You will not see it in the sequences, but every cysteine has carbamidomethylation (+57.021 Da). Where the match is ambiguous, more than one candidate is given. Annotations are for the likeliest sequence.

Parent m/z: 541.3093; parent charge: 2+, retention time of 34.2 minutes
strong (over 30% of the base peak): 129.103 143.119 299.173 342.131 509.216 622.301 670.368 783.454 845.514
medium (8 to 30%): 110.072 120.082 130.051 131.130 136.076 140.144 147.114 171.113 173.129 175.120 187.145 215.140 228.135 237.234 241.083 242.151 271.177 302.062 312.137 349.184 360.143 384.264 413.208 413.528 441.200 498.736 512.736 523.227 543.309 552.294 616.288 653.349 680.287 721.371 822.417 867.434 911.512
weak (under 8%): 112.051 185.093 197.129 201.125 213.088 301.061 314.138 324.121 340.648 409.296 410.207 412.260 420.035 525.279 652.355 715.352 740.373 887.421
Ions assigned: 175.120 y1 +R, 670.368 y6, 783.454 y7 +I, 911.512 y9 +GA, 171.113 b2 +GL, 228.135 b3 +G, 299.173 b4 +A, 412.260 b5 +I, 525.279 y5-NH3, 143.119 a2, 271.177 a4, 384.264 a5, 242.151 int LGA
Candidate: GLGAIQPGVNR
Confidence: confident, 99%
Monoisotopic mass: 1080.6040 Da
Bonds covered: 5 of 10
Residues whose order the peaks leave open: G1-L2, Q6-N10

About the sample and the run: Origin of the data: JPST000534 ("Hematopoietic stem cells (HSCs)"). Material from Mus musculus was analysed. Recorded for this sample: material: hematopoietic stem cells. Digestion enzyme: trypsin. Instrument for these spectra: Orbitrap Fusion Lumos.